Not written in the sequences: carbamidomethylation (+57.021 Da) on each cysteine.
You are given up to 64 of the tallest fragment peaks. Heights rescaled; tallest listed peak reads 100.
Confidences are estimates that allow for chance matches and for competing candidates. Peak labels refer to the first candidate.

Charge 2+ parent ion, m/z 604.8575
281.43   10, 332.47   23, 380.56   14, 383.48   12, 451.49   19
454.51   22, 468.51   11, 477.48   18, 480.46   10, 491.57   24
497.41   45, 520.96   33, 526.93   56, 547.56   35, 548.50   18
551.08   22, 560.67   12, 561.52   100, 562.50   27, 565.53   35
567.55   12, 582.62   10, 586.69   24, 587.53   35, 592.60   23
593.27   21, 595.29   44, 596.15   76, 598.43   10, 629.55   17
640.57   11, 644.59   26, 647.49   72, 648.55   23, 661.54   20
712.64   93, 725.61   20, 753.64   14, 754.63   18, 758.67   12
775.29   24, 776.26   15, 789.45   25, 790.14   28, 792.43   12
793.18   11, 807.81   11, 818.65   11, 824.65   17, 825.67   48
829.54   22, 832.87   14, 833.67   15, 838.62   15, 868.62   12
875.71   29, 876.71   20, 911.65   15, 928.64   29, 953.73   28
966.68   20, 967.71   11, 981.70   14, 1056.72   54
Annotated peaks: 281.43: y2, 380.56: y3, 451.49: y4, 477.48: y8^2+, 480.46: b5-NH3, 497.41: b5, 526.93: y9^2+, 565.53: y5, 596.15: prec-H2O^2+, 644.59: b6, 712.64: y6, 758.67: b7, 825.67: y7, 829.54: b8, 911.65: b9-NH3, 928.64: b9, 953.73: y8, 1056.72: b10
ID: GVVQLFNAVQK[+6.0201] 99%
PTMs: a heavy SILAC label on K11 | Theoretical neutral mass: 1207.7020 Da | Precursor mass error: -1.3 ppm | Bond coverage: 9 of 10 | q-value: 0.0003 | Neutral mass: 1207.700 Da | Order taken from the database: G1-V2

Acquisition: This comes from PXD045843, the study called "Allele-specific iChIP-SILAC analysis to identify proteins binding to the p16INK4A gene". Taxonomy: Homo sapiens. The digest was prepared with trypsin. Peptides were fragmented with CID and the spectra were recorded on LTQ Orbitrap Velos. Fragment m/z values are accurate only to about 0.5.